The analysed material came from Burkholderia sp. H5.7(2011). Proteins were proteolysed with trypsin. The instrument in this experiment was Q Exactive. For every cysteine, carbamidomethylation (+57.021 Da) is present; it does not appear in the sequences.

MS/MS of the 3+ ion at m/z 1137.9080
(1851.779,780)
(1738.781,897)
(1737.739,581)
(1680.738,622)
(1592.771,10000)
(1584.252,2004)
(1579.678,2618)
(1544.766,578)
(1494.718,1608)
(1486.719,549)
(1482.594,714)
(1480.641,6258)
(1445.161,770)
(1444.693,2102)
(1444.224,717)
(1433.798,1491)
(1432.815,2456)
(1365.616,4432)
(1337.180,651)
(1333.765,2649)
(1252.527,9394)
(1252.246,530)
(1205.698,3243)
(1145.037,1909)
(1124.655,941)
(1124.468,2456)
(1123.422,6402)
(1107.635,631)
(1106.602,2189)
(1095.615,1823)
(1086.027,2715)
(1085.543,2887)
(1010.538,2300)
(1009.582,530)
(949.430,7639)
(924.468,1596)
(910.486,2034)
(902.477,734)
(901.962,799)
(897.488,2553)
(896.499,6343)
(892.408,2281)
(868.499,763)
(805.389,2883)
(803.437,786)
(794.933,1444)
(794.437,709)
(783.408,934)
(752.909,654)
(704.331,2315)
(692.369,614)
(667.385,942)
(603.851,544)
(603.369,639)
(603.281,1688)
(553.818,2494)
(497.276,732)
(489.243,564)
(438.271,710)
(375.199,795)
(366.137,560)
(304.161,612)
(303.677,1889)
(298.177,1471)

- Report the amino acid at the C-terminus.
  Arginine [R].

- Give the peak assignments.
  304.161 y2 +ER, 375.199 y3 +A, 489.243 y4 +N, 603.281 y5 +N, 704.331 y6 +T, 805.389 y7 +T, 892.408 y8 +S, 949.430 y9 +G, 1252.527 y11 +E(+14.02)C, 1365.616 y12 +I, 1480.641 y13 +D, 1579.678 y14 +V, 1680.738 y15 +T, 1737.739 y16 +G, 1851.779 y17 +N, 1145.037 y21++, 1444.224 y26++, 1494.718 y27++ +T, 1592.771 y29++ +PV, 1010.538 b9, 1333.765 b12 +IPL, 667.385 b12++, 1432.815 b13 +V, 1584.252 y29-NH3++, 1106.602 b10-NH3, 298.177 internal PVT, 438.271 internal PLVQ

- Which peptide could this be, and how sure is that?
  NIPVTSQNRIPLVQNGTVDIE(+14.02)CGSTTNNAER, probable, 90%

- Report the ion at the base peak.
  Peak at m/z 1592.771, assigned y29++: the last 29 residues (PVTSQNRIPLVQNGTVDIECGSTTNNAER), charge 2+.

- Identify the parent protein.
  Bacterial extracellular solute-binding s, 3 family protein (DM43_2484, A0AA89CIH7, Burkholderia cepacia), residues 85 to 115; the same sequence is also encoded elsewhere (other genes: 6).

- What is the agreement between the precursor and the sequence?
  With a calculated m/z of 1137.9022, the error comes to +5.1 ppm.